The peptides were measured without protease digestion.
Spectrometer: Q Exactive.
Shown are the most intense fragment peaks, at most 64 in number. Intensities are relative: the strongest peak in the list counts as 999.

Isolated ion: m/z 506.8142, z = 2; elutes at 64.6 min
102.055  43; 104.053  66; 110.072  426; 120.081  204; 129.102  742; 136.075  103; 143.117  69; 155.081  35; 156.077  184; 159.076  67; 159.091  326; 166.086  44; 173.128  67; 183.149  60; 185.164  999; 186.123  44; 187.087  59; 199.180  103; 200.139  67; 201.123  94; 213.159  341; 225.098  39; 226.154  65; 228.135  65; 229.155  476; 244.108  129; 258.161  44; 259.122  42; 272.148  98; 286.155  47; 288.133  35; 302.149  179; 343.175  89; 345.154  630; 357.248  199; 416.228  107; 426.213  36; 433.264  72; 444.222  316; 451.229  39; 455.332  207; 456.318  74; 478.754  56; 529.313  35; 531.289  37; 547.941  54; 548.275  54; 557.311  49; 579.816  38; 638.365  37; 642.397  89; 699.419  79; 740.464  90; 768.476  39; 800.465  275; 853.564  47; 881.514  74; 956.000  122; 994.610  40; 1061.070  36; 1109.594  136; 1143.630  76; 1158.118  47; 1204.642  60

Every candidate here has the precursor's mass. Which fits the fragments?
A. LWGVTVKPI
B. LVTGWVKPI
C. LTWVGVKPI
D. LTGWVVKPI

Chosen: B (LVTGWVKPI).

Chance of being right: 99%
Annotation:
159.091 → imm W
185.164 → a2
213.159 → b2
229.155 → y2
343.175 → int GWV
345.154 → int TGW
357.248 → y3
444.222 → int VTGW
456.318 → y4
529.313 → a5
557.311 → b5
638.365 → b6-H2O
642.397 → y5
699.419 → y6
800.465 → y7
881.514 → b8